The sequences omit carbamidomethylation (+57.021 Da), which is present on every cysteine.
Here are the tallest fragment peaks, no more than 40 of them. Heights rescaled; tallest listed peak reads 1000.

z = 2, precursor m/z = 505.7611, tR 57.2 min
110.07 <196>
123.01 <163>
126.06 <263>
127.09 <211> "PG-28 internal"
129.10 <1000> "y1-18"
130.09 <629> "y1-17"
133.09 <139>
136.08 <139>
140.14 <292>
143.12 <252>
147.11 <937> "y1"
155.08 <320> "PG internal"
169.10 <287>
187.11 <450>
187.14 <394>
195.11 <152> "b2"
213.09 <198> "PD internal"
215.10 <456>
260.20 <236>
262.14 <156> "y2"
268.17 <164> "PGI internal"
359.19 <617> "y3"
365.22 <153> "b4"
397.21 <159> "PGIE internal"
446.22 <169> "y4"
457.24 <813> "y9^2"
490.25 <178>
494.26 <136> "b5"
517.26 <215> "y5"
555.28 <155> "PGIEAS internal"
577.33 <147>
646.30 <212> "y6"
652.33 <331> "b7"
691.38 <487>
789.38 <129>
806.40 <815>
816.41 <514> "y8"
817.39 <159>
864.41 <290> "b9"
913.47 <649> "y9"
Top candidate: PPGIEASPDK (0.99)
Mods: none
Formula: C44H71N11O16
Precursor mass error: -0.4 ppm
Protein match: Catalase (CAT, P04040)
Residues: 340-349
Taxon: Homo sapiens
Precursor neutral mass: 1009.508 Da
Cleavage: one end was not made by the enzyme
Order taken from the database: G3-I4

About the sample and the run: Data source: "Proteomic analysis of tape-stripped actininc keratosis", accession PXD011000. Biological source: Homo sapiens. Protease: trypsin. The instrument in this experiment was Q Exactive; ions were fragmented by HCD.